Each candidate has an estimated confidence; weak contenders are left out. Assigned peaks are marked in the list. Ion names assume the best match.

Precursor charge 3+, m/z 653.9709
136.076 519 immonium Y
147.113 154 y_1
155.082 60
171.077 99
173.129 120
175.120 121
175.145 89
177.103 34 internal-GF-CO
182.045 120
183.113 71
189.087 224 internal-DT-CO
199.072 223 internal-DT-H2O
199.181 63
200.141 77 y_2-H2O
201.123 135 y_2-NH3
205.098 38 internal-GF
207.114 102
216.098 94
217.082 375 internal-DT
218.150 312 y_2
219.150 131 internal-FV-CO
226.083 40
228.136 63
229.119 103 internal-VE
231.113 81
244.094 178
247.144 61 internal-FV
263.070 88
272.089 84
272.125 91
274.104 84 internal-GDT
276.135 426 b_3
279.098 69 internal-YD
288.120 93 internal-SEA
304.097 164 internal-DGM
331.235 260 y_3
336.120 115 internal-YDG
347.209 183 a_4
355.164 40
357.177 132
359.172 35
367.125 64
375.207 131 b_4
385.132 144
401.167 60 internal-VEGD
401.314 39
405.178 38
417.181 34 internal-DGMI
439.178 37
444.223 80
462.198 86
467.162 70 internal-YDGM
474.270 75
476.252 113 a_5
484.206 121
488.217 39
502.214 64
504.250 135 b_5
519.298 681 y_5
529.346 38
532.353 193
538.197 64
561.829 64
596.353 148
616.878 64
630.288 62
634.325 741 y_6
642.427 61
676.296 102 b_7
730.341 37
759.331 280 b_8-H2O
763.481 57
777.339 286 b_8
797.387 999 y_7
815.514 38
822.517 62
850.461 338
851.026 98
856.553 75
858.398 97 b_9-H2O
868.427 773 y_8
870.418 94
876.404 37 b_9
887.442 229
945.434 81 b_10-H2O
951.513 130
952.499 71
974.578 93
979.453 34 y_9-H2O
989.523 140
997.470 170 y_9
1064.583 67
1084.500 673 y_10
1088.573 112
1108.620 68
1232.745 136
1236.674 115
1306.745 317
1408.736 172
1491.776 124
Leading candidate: AGFVEGDTVSEAYDGMIAK
Certainty: 0.99
Mods: none; Chemical formula: C85H130N20O31S; Monoisotopic mass: 1958.8932 Da; Matched intensity: 61%; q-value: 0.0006; Precursor neutral mass: 1958.891 Da; Order not fixed by the main ion series: A1-F3, G6-D7, G15-M16

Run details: Species of origin: Sordaria macrospora. The study establishes TurboID-based proximity labeling (BioID) in the filamentous fungus Sordaria macrospora, using the STRIPAK complex interactor SCI1 as bait. Four biological replicates of a deletion strain complemented with SCI1-TurboID and four of a control strain expressing free TurboID were biotin-boosted, and biotinylated proteins were affinity-enriched and quantified label-free. Experimental condition: material: mycelium; medium: Sordaria Westergaard's medium with 50 nM biotin and 40 mg/L arginine; time: 4 days growth; treatment: biotin boost 10 µM, 30 min; extract: biotin affinity purification (Strep-Tactin). The proteins were cleaved with trypsin. Data were collected on Q Exactive HF. These are deconvoluted peaks, so an ion of higher charge, the precursor included, can appear at its 1+ m/z.